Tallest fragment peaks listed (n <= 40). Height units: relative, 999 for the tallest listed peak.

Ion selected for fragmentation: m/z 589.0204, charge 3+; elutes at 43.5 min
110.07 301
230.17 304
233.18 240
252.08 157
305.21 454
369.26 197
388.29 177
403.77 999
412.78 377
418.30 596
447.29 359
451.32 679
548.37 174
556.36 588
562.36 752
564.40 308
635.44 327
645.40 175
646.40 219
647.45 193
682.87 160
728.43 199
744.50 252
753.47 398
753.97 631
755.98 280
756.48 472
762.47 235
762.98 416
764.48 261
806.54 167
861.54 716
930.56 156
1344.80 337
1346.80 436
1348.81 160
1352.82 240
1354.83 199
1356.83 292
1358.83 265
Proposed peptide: [TMTpro]-K[TMTpro]S[Phospho]PEALK[TMTpro] (near certain)
Modified residues: a TMTpro tag on the N-terminus, a TMTpro tag on K1, phosphorylation on S2 and a TMTpro tag on K7; Calculated monoisotopic mass: 1764.0368 Da; Bond coverage: 6 of 6; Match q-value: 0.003; Protein match: Histone acetyltransferase KAT6A (KAT6A, Q92794); Residues: 953-959; Observed mass: 1764.039 Da
Fragment annotation: 451.32 y1 | 564.40 y2 | 635.44 y3 | 764.48 y4 | 861.54 y5 | 369.26 b1++ | 930.56 y6-H3PO4 | 806.54 b2-H3PO4 | 403.77 b2-H3PO4++ | 556.36 parent-H3PO4+++ | 305.21 whole tag

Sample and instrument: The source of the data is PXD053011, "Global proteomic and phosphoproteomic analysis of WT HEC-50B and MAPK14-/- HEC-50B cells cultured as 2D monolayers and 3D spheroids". The biological source of the sample is Homo sapiens. Experimental condition: strain: HEC-50B; material: cells; time: 12 days culture; extract: phosphopeptides (Fe-NTA enrichment); mixed conditions: wild type and MAPK14 knockout, 2D monolayer and 3D spheroid; fraction: 3. Proteins were digested with trypsin. How were the spectra acquired? On Orbitrap Exploris 480, using HCD.